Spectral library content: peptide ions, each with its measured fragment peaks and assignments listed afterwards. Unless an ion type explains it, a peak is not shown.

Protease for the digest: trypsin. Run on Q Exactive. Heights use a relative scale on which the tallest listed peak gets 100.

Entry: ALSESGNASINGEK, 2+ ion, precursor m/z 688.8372
102.06 | 4 imm E
129.10 | 10 y1-H2O
130.09 | 4 y1-NH3
147.11 | 13 y1
157.13 | 100 a2
172.07 | 5 internal-GN
185.13 | 38 b2
189.09 | 27 internal-SE-CO
199.07 | 7 internal-SE-H2O
201.12 | 4 internal-LS
217.08 | 30 internal-SE
254.15 | 18 b3-H2O
258.15 | 3 y2-H2O
272.16 | 7 b3
304.11 | 10 internal-SES
330.14 | 3 internal-SGNA
333.18 | 18 y3
383.19 | 4 b4-H2O
430.20 | 5 y4-NH3
447.22 | 39 y4
560.30 | 18 y5
647.34 | 27 y6
718.37 | 24 y7
832.41 | 9 y8
889.43 | 23 y9
976.47 | 32 y10
1105.51 | 6 y11
1192.54 | 31 y12
Conf.: 0.99

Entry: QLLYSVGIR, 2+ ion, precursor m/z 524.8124
84.05 | 7 imm Q-NH3
86.10 | 100 imm L/I
101.07 | 7 a1
136.08 | 38 imm Y
158.09 | 4 y1-NH3
175.12 | 14 y1
214.16 | 22 a2
224.14 | 19 b2-H2O
225.12 | 3 b2-NH3
242.15 | 9 b2
328.20 | 7 y3-NH3
337.22 | 6 b3-H2O
338.21 | 4 b3-NH3
345.22 | 10 y3
355.23 | 5 b3
444.29 | 12 y4
513.31 | 2 y5-H2O
514.30 | 2 y5-NH3
531.33 | 56 y5
676.38 | 4 y6-H2O
694.39 | 65 y6
807.47 | 78 y7
920.56 | 6 y8
Conf.: 0.99

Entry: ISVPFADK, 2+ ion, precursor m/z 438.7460
120.08 | 42 imm F
129.10 | 23 y1-H2O
130.09 | 16 y1-NH3
147.11 | 30 y1
173.13 | 44 a2
183.11 | 17 b2-H2O
197.13 | 4 internal-VP
201.12 | 21 b2
217.13 | 30 internal-PF-CO
219.11 | 3 internal-FA
245.13 | 29 internal-PF
262.14 | 20 y2
282.18 | 3 b3-H2O
289.15 | 10 y5++
316.17 | 23 internal-PFA
333.18 | 46 y3
334.14 | 5 internal-FAD
431.19 | 32 internal-PFAD
480.25 | 19 y4
577.30 | 100 y5
676.37 | 6 y6
763.40 | 14 y7
Conf.: 0.99